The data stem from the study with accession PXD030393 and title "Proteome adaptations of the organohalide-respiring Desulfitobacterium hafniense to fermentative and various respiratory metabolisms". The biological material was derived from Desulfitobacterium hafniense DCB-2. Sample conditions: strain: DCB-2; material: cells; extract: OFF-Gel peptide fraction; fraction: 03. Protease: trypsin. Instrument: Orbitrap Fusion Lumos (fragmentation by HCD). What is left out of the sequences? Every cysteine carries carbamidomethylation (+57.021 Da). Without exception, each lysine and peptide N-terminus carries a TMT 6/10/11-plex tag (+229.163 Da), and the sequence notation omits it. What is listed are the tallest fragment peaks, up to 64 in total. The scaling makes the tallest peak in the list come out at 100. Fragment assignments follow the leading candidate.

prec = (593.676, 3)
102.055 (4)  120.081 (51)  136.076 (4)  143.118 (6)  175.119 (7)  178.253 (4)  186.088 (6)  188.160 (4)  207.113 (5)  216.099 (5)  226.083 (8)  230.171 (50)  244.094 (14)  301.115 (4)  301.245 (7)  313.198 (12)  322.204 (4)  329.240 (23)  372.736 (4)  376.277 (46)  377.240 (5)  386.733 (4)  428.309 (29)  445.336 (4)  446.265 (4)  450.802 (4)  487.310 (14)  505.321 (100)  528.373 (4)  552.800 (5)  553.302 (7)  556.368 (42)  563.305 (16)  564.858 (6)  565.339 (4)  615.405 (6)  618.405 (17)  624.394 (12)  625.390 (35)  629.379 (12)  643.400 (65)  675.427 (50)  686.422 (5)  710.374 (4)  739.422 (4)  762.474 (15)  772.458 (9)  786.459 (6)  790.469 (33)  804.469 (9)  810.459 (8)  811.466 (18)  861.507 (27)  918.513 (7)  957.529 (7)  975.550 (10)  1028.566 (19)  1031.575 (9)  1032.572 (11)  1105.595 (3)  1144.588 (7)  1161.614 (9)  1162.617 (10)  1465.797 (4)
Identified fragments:
376.277,y1
505.321,y2
618.405,y3
675.427,y4
804.469,y5
918.513,y6
329.240,b1
428.309,b2
556.368,b3
643.400,b4
790.469,b5
861.507,b6
975.550,b7
1161.614,b9
487.310,y2-H2O
786.459,y5-H2O
625.390,b4-H2O
772.458,b5-H2O
1144.588,b9-NH3
301.245,a1
528.373,a3
615.405,a4
762.474,a5
186.088,int AN
216.099,int QS
226.083,int NE-H2O
244.094,int NE
301.115,int NEG
102.055,imm(E)
120.081,imm(F)
230.171,intact tag
1162.617,b9+i
Peptide call: VVQSFANEGIEK
Assignment confidence: very high, 99%
Close rivals: none close
Modified residues: only the fixed ones | Molecular formula: C74[13C]8H133N17[15N]2O24 | Monoisotopic mass: 1777.9980 Da | Intensity explained: 76% | Protein: ABC transporter related (Dhaf_2528, B8FUE1) | Protein positions: 210-221 | Organism: Desulfitobacterium hafniense | Measured neutral mass: 1778.006 Da | Order not fixed by the main ion series: none